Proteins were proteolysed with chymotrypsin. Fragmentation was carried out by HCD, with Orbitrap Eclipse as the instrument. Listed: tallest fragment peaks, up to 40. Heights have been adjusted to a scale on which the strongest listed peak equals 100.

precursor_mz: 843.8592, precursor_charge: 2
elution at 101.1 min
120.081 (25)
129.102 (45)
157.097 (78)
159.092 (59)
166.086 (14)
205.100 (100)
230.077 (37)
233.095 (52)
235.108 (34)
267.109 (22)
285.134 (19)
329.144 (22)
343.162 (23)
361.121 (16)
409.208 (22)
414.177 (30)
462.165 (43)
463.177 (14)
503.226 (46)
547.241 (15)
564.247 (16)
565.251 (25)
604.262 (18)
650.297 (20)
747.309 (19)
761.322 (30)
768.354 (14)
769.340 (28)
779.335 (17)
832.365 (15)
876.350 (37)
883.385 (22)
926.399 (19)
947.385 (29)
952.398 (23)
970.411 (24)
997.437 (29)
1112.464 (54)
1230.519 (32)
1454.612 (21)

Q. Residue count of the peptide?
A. Number of residues: 14.

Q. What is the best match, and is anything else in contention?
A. TMNDIDAFEFHEAF (99%)

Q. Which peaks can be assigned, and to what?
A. 205.100 = a(2), 1112.464 = y(9), 233.095 = b(2), 503.226 = y(4), 462.165 = b(4), 414.177 = internal EFH, 761.322 = b(7), 997.437 = y(8), 120.081 = Imm-F, 343.162 = internal NDI, 1454.612 = y(12), 650.297 = y(5), 926.399 = y(7), 779.335 = y(6), 361.121 = internal MND, 166.086 = y(1)

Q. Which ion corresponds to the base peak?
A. At m/z 205.100: a(2), corresponding to the first 2 residues (TM), charge 1+, minus CO.

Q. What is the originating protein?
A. Trifunctional enzyme subunit beta, mitochondrial (HADHB, P55084), residues 369 to 382.